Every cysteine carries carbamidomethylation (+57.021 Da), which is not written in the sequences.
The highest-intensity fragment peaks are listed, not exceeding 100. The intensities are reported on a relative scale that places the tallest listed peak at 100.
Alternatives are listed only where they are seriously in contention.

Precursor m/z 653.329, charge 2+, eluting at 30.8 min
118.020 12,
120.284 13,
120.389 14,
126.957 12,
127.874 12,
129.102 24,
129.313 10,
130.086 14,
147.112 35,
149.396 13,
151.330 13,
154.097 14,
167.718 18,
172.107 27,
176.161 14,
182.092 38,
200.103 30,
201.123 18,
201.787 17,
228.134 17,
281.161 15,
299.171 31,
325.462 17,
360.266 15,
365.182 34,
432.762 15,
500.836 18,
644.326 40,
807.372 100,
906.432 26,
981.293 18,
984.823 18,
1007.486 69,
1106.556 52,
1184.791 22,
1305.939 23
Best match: QAVTVTDLDTDK - 0.90
Molecular formula: C54H92N14O23
Calculated mass: 1304.6460 Da
Matched intensity: 59%
Cleavages seen: 5 of 11
Protein match: Hypothetical lipoprotein (Fjoh_3502, A5FE60)
Position in protein: 56-67
Order not shown by the fragments: Q1-A2, T6-D11
Peak assignments:
m/z 147.112: y1
m/z 807.372: y7
m/z 906.432: y8
m/z 1007.486: y9
m/z 1106.556: y10
m/z 200.103: b2
m/z 299.171: b3
m/z 129.102: y1-H2O
m/z 130.086: y1-NH3
m/z 182.092: b2-H2O
m/z 281.161: b3-H2O
m/z 172.107: a2
m/z 644.326: prec-H2O^2
m/z 201.123: VT internal

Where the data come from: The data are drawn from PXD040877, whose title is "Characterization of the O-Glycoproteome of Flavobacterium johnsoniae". Species of origin: Flavobacterium johnsoniae UW101. Conditions of this sample: strain: UW101; extract: SDS-PAGE gel bands, trypsin digest. The digest was prepared with trypsin. Mass spectrometer: Orbitrap Fusion Lumos.